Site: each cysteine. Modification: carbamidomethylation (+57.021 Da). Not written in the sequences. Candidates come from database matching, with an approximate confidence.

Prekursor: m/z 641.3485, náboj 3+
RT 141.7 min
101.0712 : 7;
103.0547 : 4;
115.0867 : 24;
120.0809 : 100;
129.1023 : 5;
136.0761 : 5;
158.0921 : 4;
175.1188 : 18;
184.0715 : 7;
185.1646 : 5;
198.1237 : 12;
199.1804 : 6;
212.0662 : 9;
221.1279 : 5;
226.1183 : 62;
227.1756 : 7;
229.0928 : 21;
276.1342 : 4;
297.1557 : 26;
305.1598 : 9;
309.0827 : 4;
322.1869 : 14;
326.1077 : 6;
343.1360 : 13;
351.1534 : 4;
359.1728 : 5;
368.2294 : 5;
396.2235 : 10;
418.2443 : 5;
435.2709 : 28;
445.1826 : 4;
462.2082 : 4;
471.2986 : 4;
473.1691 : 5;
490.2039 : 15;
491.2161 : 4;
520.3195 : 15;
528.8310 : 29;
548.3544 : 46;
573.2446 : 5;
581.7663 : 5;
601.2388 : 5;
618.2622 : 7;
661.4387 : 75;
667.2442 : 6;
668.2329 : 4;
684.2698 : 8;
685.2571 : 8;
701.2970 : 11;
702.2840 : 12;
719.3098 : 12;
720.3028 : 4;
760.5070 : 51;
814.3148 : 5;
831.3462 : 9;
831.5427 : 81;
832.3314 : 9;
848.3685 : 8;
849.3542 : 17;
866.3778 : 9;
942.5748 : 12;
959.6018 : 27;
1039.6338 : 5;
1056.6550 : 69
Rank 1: NNNFQTFPQAVLLLFR (very strong)
Modified residues: none; Formula: C90H136N24O23; Error: +1.4 ppm; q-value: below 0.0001; Measured neutral mass: 1921.024 Da
Fragment assignments: 101.0712 [Q immonium], 120.0809 [F immonium], 158.0921 [y1-NH3], 175.1188 [y1], 198.1237 [PQ-CO internal], 199.1804 [LL-CO internal], 212.0662 [b2-NH3], 226.1183 [PQ internal], 227.1756 [LL internal], 229.0928 [b2], 276.1342 [FQ internal], 297.1557 [PQA internal], 305.1598 [y2-NH3], 322.1869 [y2], 326.1077 [b3-NH3], 343.1360 [b3], 396.2235 [PQAV internal], 418.2443 [y3-NH3], 435.2709 [y3], 462.2082 [a4], 490.2039 [b4], 520.3195 [y9-NH3 2+], 528.8310 [y9 2+], 548.3544 [y4], 601.2388 [b5-NH3], 618.2622 [b5], 661.4387 [y5], 701.2970 [b6-H2O], 702.2840 [b6-NH3], 719.3098 [b6], 760.5070 [y6], 831.5427 [y7], 848.3685 [b7-H2O], 849.3542 [b7-NH3], 866.3778 [b7], 942.5748 [y8-NH3], 959.6018 [y8], 1039.6338 [y9-NH3], 1056.6550 [y9]

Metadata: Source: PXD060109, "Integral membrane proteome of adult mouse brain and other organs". This one is from Mus musculus. Experimental condition: genotype: wild type; material: skeletal muscle; extract: integral membrane fraction (carbonate-extracted); time: adult. The proteins underwent trypsin digestion.